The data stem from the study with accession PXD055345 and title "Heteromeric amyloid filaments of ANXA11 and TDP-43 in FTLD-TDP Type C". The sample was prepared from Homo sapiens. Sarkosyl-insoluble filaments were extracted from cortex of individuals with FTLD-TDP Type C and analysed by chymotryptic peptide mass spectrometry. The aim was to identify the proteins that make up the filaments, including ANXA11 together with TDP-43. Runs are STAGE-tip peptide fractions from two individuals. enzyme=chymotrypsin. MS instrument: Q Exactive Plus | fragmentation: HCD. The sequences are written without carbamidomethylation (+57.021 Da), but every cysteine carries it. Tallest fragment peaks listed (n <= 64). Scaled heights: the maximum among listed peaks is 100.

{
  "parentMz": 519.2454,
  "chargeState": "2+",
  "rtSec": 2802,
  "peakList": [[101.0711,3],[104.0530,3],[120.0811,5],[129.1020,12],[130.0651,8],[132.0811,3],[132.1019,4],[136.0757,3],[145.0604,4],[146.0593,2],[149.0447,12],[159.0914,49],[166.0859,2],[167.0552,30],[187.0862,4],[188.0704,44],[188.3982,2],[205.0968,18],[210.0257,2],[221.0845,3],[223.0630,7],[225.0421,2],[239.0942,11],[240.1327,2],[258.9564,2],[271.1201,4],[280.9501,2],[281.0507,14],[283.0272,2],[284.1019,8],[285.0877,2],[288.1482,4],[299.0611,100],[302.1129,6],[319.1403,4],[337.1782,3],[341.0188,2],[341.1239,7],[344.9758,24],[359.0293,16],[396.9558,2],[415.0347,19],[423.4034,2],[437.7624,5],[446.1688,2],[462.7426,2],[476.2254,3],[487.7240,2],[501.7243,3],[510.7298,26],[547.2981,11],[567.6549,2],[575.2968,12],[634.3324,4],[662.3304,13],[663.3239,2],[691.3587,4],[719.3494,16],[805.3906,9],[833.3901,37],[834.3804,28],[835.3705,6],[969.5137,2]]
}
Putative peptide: MRTSVSGNW
Confidence: secure, 99%
Modified residues: none | Elemental formula: C43H68N14O14S | Theoretical neutral mass: 1036.4760 Da | Mass error: +0.2 ppm | Share of listed intensity explained: 34% | Backbone bonds with an ion: 6 of 8 | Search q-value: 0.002 | Organism: Homo sapiens | Observed mass: 1036.476 Da
Marked peaks: 159.0914 W immonium | 833.3901 b8 | 510.7298 precursor-NH3++ | 205.0968 y1 | 719.3494 b7 | 662.3304 b6 | 575.2968 b5 | 547.2981 a5 | 302.1129 y2-NH3 | 634.3324 a6 | 187.0862 y1-H2O | 691.3587 a7 | 319.1403 y2 | 271.1201 b2-NH3 | 288.1482 b2 | 104.0530 M immonium | 476.2254 b4 | 446.1688 y4-NH3